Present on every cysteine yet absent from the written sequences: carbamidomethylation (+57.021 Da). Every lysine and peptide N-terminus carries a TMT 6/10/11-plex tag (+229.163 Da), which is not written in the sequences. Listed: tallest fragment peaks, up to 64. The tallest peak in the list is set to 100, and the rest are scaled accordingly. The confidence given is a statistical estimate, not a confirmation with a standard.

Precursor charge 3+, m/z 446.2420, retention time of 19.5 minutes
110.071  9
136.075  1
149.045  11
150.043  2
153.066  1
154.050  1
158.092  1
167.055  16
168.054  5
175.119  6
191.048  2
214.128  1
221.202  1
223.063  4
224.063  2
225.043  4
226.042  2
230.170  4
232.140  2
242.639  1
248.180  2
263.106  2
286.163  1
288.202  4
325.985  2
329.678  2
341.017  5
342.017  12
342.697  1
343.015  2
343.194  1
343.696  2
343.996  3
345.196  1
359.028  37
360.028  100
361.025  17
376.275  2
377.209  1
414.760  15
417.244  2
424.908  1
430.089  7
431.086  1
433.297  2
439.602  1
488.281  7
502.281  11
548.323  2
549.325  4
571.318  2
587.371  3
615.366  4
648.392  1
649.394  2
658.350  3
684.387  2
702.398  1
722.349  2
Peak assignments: 175.12 y1 +R, 288.20 y2 +I, 417.24 y3 +E, 488.28 y4 +A, 722.35 y6 +SM[+15.9949], 502.28 b3 +NTG, 615.37 b4 +L, 702.40 b5 +S, 158.09 y1-17, 571.32 y5-64, 658.35 y6-64, 684.39 b5-18, 587.37 a4, 424.91 precursor-64^3+, 230.17 cleaved tag
Proposed peptide: NTGLSM[+15.9949]AEIR [90%]
PTMs: oxidation on M6 | Molecular formula: C52[13C]4H98N15[15N]O19S | Theoretical neutral mass: 1335.7019 Da | Precursor mass error: +1.7 ppm | Share of listed intensity explained: 15% | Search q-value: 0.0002 | Protein: Carbohydrate kinase family protein (DQK91_09390, A0A6P1ZHZ5) | Location: 202-211 | Protein's organism: Oceanidesulfovibrio marinus | Order not fixed by the main ion series: N1-G3

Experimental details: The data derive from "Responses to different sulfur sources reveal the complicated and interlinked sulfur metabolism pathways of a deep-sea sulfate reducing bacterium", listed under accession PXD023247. Source species: Oceanidesulfovibrio marinus. The sample: run type: fraction series; strain: CS1; material: cells. Proteolysis: trypsin. The measurements used Q Exactive Plus as the mass spectrometer and HCD for fragmentation.